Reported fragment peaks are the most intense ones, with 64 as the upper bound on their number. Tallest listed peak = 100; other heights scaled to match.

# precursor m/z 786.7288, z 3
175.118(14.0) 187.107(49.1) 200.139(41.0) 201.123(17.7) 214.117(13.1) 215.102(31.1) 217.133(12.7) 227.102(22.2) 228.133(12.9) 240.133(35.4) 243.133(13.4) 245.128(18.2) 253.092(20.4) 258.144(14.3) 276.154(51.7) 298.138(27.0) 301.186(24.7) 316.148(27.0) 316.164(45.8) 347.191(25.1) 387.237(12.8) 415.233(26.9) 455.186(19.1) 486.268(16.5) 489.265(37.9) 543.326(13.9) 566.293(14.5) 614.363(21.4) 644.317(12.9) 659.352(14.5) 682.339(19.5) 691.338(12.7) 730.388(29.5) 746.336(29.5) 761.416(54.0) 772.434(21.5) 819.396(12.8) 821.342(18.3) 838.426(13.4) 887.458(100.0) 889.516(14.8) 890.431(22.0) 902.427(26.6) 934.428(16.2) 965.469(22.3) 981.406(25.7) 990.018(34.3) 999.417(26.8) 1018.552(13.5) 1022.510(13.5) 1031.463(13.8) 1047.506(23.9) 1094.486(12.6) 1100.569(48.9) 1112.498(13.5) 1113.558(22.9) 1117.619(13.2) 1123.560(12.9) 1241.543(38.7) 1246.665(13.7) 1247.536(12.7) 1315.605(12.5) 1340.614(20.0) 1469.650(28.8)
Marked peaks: 276.154 y2, 347.191 y3, 761.416 y7, 889.516 y8, 1018.552 y9, 1117.619 y10, 1246.665 y11, 965.469 y17(2+), 215.102 b2, 316.148 b3, 566.293 b5, 999.417 b9, 1112.498 b10, 1241.543 b11, 1340.614 b12, 1469.650 b13, 258.144 y2-18, 1113.558 y20-17(2+), 298.138 b3-18, 981.406 b9-18, 1094.486 b10-18, 187.107 a2, 316.164 PFA internal, 415.233 PFAV internal, 486.268 PFAVA internal, 614.363 PFAVAK internal
Potential peptides:
1) DVTIHDC(+57.02)GTIEVEKPFAVAKE: 99%
Modifications: carbamidomethylation on C7; Elemental formula: C103H164N26O35S; Theoretical neutral mass: 2357.1573 Da; Intensity explained: 44%; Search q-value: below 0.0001; Protein match: Peptidyl-prolyl cis-trans isomerase (PPIB, A0A671WUB1); Taxon: Sparus aurata
Likely also present: RPELYLDPESEEGVTYTSM(+15.99)K (3+), giving 659.352 b5, 746.336 y6, 772.434 b6, 887.458 b7, 902.427 y8, 1031.463 y9, 1247.536 y11

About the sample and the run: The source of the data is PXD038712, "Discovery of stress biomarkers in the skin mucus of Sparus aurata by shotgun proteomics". Source organism: Sparus aurata. Skin mucus diluted, solubilised with DTT/EDTA buffer, cleaned up with a 2D clean-up kit, SP3 preparation, trypsin/LysC digestion; nanoLC C18 (50 cm) on Q Exactive, positive DDA top-10 HCD. The sample: material: skin mucus; treatment: hypoxia. Proteins were digested with trypsin. Measured on Q Exactive.